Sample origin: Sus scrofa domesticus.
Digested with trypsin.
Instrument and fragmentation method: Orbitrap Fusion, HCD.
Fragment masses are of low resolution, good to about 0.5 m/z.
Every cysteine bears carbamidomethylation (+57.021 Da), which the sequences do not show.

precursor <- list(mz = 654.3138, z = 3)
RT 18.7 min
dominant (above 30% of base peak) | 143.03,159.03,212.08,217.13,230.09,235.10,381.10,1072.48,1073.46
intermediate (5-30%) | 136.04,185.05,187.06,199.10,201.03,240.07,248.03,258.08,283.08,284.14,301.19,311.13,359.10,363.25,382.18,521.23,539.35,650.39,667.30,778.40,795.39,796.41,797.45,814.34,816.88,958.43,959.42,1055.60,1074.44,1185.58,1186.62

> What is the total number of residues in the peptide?
Its length is 18 residues.

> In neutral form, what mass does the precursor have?
That works out to 1959.920 Da: (m/z − 1.00728) × 3.

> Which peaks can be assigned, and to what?
mz,ion
284.14,y2+
381.10,y3+
539.35,y5+
667.30,y6+
795.39,y7+
958.43,y8+
1072.48,y9+
1185.58,y10+
816.88,y14++
143.03,b2+
230.09,b3+
363.25,y3-H2O+
778.40,y7-NH3+
212.08,b3-H2O+
311.13,b4-H2O+
301.19,a4+
521.23,y5-H2O+ or y13+++
136.04,imm. Y
959.42,y8+ iso1
1073.46,y9+ iso1
1186.62,y10+ iso1

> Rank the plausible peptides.
- AASVAESCINYQQGTPHK (confidence 0.99)

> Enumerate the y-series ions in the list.
y2, y3, y5, y6, y7, y8, y9, y10 and y14.

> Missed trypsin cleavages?
No.

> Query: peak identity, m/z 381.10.
Assignment for m/z 381.10: y3+, i.e. the last 3 residues (PHK), charge 1+.

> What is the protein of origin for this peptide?
Latexin (LXN, A0A8D1I9F1), residues 13 to 30.